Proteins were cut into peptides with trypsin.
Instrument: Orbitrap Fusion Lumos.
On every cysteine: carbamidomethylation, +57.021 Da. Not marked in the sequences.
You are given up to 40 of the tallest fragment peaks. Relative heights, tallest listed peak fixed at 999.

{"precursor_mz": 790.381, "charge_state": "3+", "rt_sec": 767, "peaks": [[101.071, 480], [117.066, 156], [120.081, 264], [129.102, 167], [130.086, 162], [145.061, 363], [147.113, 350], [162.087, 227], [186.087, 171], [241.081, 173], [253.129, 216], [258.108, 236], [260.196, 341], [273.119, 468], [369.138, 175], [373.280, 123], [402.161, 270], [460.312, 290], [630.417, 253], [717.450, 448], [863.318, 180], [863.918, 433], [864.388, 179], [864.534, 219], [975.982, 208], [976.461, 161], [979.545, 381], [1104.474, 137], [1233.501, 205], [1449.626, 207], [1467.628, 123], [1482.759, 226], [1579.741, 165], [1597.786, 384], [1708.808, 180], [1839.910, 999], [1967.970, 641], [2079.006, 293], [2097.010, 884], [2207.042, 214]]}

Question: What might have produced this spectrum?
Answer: SGQEQIEDRDTMDFSGLSLIK (firm, 99%)

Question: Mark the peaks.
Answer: 147.113: y1; 260.196: y2; 373.280: y3; 460.312: y4; 630.417: y6; 717.450: y7; 979.545: y9; 1482.759: y13; 1597.786: y14; 863.918: y15 2+; 1839.910: y16; 1967.970: y17; 2097.010: y18; 145.061: b2; 273.119: b3; 402.161: b4; 129.102: y1-H2O; 130.086: y1-NH3; 1708.808: y15-H2O; 975.982: y17-NH3 2+; 2079.006: y18-H2O; 2207.042: y19-H2O; 117.066: a2; 186.087: int(GQ); 258.108: int(QE); 101.071: imm Q; 120.081: imm F

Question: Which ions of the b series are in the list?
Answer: b2, b3 and b4.

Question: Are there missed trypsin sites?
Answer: Cleavage did not occur after R9; the total is 1.

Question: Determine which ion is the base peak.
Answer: Assignment for m/z 1839.910: y16, i.e. the last 16 residues (IEDRDTMDFSGLSLIK), charge 1+.